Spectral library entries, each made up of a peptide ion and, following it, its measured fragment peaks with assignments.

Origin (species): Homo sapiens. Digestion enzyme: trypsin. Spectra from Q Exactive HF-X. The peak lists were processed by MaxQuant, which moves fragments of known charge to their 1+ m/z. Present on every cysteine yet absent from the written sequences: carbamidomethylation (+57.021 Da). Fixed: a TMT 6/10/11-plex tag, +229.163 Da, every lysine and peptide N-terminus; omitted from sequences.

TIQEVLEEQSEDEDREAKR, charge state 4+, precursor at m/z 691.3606
101.071	11	imm. Q
102.055	21	imm. E
110.072	23	?
143.118	6	?
175.120	20	y(1)
215.140	5	int(LE-CO)
217.083	4	int(SE)
230.171	49	whole tag
241.083	10	?
243.135	6	int(LE)
258.109	6	int(QE)
331.219	12	b(1)
376.277	18	?
416.308	4	a(2)
444.304	31	b(2)
461.330	6	?
477.325	14	?
572.363	50	b(3)
578.373	18	?
603.416	8	y(3)
631.400	18	?
673.410	13	a(4)
701.406	100	b(4)
732.459	5	y(4)
772.480	8	a(5)
800.475	45	b(5)
816.407	6	?
846.546	5	?
871.534	6	y(5)-NH3
888.561	35	y(5)
913.560	12	b(6)
1003.587	7	y(6)
1114.611	12	y(7)-H2O
1132.631	29	y(7)
1195.720	4	?
1247.658	10	y(8)
1324.592	6	?
1441.788	19	?
1446.713	11	y(10)-NH3
1463.734	19	y(10)
1556.756	6	?
1574.771	22	y(11)-NH3
1591.793	14	y(11)
1603.003	7	?
1630.998	19	?
1685.803	6	?
1702.819	16	y(12)-H2O
1720.837	17	y(12)
1789.847	5	?
1799.124	12	?
1814.846	9	?
1827.120	22	?
1832.864	21	y(13)-NH3
1849.881	36	y(13)
1916.062	12	?
1936.183	6	?
1945.946	11	y(14)-NH3
1962.965	34	y(14)
1964.178	11	?
2062.035	4	y(15)
2072.181	16	?
2607.308	6	?
2762.431	14	precursor
2762.594	5	?
ID confidence: 99%

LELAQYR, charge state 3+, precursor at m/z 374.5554
101.071	4	imm. Q
102.055	6	imm. E
110.072	2	?
112.087	3	imm. R-NH3
115.087	3	?
116.071	5	?
120.081	3	?
136.076	10	imm. Y
146.060	2	?
158.093	15	y(1)-NH3
173.150	1	?
175.119	30	y(1)
176.160	1	?
183.077	2	?
183.113	3	?
188.160	1	?
200.103	5	int(AQ)
206.093	4	?
215.677	2	?
224.619	2	?
225.111	2	y(3)-NH3++
228.135	2	?
229.167	1	?
230.171	34	whole tag
246.125	4	?
247.108	10	?
247.197	1	?
264.135	3	int(QY-CO)
274.120	3	?
287.006	2	?
288.204	3	?
289.003	2	?
292.130	1	int(QY)
315.260	17	a(1)
321.157	10	y(2)-NH3
338.183	22	y(2)
342.271	1	?
343.255	43	b(1)
357.068	1	?
359.066	1	?
376.277	8	?
389.183	1	?
431.205	5	?
432.188	2	?
444.303	24	a(2)
448.231	3	y(3)-H2O
449.215	17	y(3)-NH3
454.287	2	b(2)-H2O
457.299	1	?
466.242	29	y(3)
472.298	100	b(2)
502.242	2	?
503.226	3	?
520.252	5	y(4)-NH3
537.279	23	y(4)
539.377	5	?
557.387	8	a(3)
567.372	3	b(3)-H2O
585.383	23	b(3)
650.365	2	y(5)
656.419	2	b(4)
ID confidence: 98%

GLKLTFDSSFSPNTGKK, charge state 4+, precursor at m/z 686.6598
101.071	4	?
102.055	8	?
110.072	34	?
120.081	24	imm. F
136.076	16	?
155.126	5	?
156.124	5	?
158.093	3	?
158.137	6	?
173.150	6	?
175.120	17	?
176.160	5	?
186.154	4	?
188.160	4	?
212.104	4	?
215.140	4	?
225.099	5	?
230.171	78	whole tag
243.135	3	?
248.182	16	?
287.194	4	b(1)
313.245	4	?
376.277	19	y(1)
395.205	3	?
400.275	4	b(2)
433.299	6	?
562.341	4	?
757.537	6	b(3)
790.557	6	y(3)
842.626	5	a(4)
870.621	5	b(4)
891.606	7	y(4)
945.575	10	?
971.668	10	b(5)
1042.670	6	?
1076.639	4	?
1102.702	28	y(6)
1118.736	5	b(6)
1189.734	11	y(7)
1233.765	34	b(7)
1320.800	7	b(8)
1372.906	5	?
1379.833	5	a(9)
1389.818	5	b(9)-H2O
1407.830	12	b(9)
1510.868	11	y(10)
1526.903	4	a(10)
1554.900	6	b(10)
1623.922	4	b(11)-H2O
1625.898	4	y(11)
1641.931	9	b(11)
1683.121	3	?
1994.109	5	?
2243.210	4	?
2383.269	4	?
2401.271	3	?
2429.365	9	?
2514.466	4	?
2571.497	6	?
2586.502	18	?
2588.507	44	?
2699.598	4	?
2725.608	13	?
2743.626	100	precursor
ID confidence: 99%

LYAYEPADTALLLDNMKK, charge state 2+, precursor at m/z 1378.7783
136.076	4	imm. Y
173.150	7	?
175.157	3	?
176.160	5	?
186.153	4	?
188.160	4	?
230.171	100	whole tag
231.062	6	?
256.166	3	?
273.072	4	?
284.125	7	int(PAD)
313.244	3	?
315.260	30	a(1)
343.255	67	b(1)
376.277	26	y(1)
388.099	18	?
455.178	3	?
456.210	3	int(PADTA)
473.189	11	?
478.324	12	a(2)
501.184	30	?
506.319	61	b(2)
536.307	7	?
549.361	11	a(3)
569.295	4	int(PADTAL)
572.221	38	?
577.356	69	b(3)
643.258	20	?
676.366	5	?
712.425	17	a(4)
733.536	17	y(2)
740.420	44	b(4)
756.343	4	?
763.398	3	?
820.420	6	?
841.468	18	a(5)
864.576	10	y(3)
869.463	67	b(5)
934.462	9	?
978.619	40	y(4)
998.461	4	?
1049.490	8	?
1093.647	14	y(5)
1113.488	4	?
1148.559	10	?
1152.580	13	b(8)
1206.732	12	y(6)
1213.559	5	?
1247.626	5	?
1254.631	3	?
1312.624	3	?
1319.813	11	y(7)
1325.666	4	?
1433.901	7	?
1438.752	4	?
1448.861	3	?
1503.935	4	y(9)
1604.987	5	y(10)
1605.985	11	?
1889.104	31	?
2018.147	3	?
2600.432	4	?
2739.541	4	?
2757.554	27	?
ID confidence: 99%

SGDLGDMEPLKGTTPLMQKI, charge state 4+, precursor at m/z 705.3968
101.071	6	imm. Q
102.055	14	imm. E
104.053	40	imm. M
110.072	11	?
120.081	16	?
136.076	9	?
159.092	4	?
173.150	5	?
175.119	8	?
176.160	3	?
183.150	32	int(PL-CO)
185.093	3	?
188.160	4	?
211.145	19	int(PL)
219.080	3	?
230.171	90	whole tag
248.182	8	?
261.091	8	int(ME)
313.245	7	?
317.203	4	b(1)
330.271	5	?
376.277	10	?
386.261	7	?
486.326	5	int(QK)
489.252	40	b(3)
489.361	34	y(2)
568.403	19	int(PLK)
599.409	5	y(3)-H2O
600.393	9	y(3)-NH3
602.336	11	b(4)
617.364	6	int(MQK)
617.420	28	y(3)
625.425	3	int(PLKG)
659.358	14	b(5)
698.479	4	?
708.463	12	?
726.474	4	int(PLKGT)
748.461	33	y(4)
774.386	100	b(6)
791.501	5	?
799.527	4	?
809.511	10	?
827.505	3	int(PLMQK)
861.545	7	y(5)
905.426	19	b(7)
958.599	26	y(6)
1006.474	6	a(8)
1009.667	3	?
1034.469	21	b(8)
1080.620	3	y(15)++
1574.974	5	y(10)
1601.866	10	b(11)
1654.025	8	?
1658.888	7	b(12)
1715.914	4	?
1731.943	5	a(13)
1741.925	5	b(13)-H2O
1759.936	8	b(13)
1785.113	23	y(12)
1816.959	7	?
1832.989	8	a(14)
1842.973	10	b(14)-H2O
1860.984	9	b(14)
2071.121	3	b(16)
ID confidence: 99%

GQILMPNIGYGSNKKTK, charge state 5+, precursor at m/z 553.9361
104.053	19	imm. M
110.071	12	?
115.087	4	?
136.076	6	imm. Y
155.126	4	?
167.082	8	?
173.150	4	?
175.119	6	?
184.109	6	int(PN-CO)
200.140	7	?
212.103	42	int(PN)
214.356	9	?
215.139	6	?
230.171	46	whole tag
246.128	4	?
248.181	3	?
280.166	5	?
287.196	8	b(1)
344.217	4	?
376.276	11	y(1)
387.256	9	a(2)
415.251	58	b(2)
458.310	4	?
477.324	4	y(2)
491.250	12	?
500.340	25	a(3)
518.533	6	?
528.336	84	b(3)
557.378	4	?
613.425	7	a(4)
634.200	6	?
634.402	7	?
634.602	6	?
641.420	64	b(4)
754.470	4	?
759.458	6	?
772.460	18	b(5)
872.560	6	?
874.483	4	?
945.519	4	?
1293.819	8	?
1449.938	27	y(7)
1457.887	6	?
1514.904	32	?
1613.003	22	y(8)
1625.984	7	?
1628.995	6	?
1661.549	8	?
1670.024	100	y(9)
1741.031	6	?
1783.108	42	y(10)
1793.091	6	?
1821.061	4	?
1839.085	19	?
1880.125	7	y(11)-NH3
1897.152	37	y(11)
1899.988	6	?
1909.118	4	?
1977.179	15	y(12)-NH3
1994.203	42	y(12)
2213.314	6	?
2433.521	5	?
3006.835	4	?
3011.863	4	?
ID confidence: 99%